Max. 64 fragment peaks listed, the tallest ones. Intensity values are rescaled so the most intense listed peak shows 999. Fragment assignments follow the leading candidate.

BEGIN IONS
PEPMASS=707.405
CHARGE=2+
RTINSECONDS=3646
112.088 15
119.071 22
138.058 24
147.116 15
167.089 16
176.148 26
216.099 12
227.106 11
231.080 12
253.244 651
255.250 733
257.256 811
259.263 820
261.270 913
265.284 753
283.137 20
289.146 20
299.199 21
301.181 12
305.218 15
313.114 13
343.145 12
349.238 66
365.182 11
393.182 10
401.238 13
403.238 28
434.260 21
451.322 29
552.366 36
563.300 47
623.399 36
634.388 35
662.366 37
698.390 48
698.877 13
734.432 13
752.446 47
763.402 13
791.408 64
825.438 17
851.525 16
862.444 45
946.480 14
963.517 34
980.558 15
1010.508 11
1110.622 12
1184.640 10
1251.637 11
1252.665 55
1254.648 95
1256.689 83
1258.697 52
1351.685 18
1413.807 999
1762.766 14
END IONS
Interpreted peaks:
- precursor, 1413.807
- b4, 791.408
- precursor-H2O^2+, 698.390
- y4, 752.446
- b2, 563.300
- b5, 862.444
- b3, 662.366
- y2, 552.366
- y3, 623.399
- y6-NH3, 963.517
- y1, 451.322
- b1, 434.260
- y5, 851.525
- y6, 980.558
- y4-H2O, 734.432
Likeliest peptide: (+304.21)-EEVEATK(+304.21) (0.90)
Mods: a TMTpro tag on the N-terminus and a TMTpro tag on K7
Cleavages seen: 6 of 6
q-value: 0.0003
Precursor neutral mass: 1412.795 Da
Residues whose order the peaks leave open: none

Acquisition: Material from Cricetulus griseus was analysed. Conditions of this sample: run type: fraction series; strain: CHO-K1 GS; material: cells; extract: tryptic peptides, high pH reversed-phase fraction; fraction: fraction 1. Proteolysis: trypsin. Acquired on timsTOF Pro.